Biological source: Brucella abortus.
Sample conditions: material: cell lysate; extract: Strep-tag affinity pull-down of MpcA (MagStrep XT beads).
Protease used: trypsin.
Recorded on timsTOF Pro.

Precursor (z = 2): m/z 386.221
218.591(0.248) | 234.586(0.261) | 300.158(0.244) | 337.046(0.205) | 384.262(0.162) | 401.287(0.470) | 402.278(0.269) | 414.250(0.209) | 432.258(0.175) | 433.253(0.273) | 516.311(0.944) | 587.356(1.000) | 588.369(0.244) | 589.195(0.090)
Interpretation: SPADILR
ID confidence: secure, 98%
PTMs: none
Theoretical neutral mass: 770.4287 Da
Matched intensity: 59%
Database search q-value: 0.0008
From protein: Uncharacterized protein (BruAb1_1798, Q57B70)
Taxon: Brucella abortus
Order not shown by the fragments: S1-P2, I5-R7
Fragment annotation: 300.16 ADI internal; 384.26 y3-NH3; 401.29 y3; 516.31 y4; 587.36 y5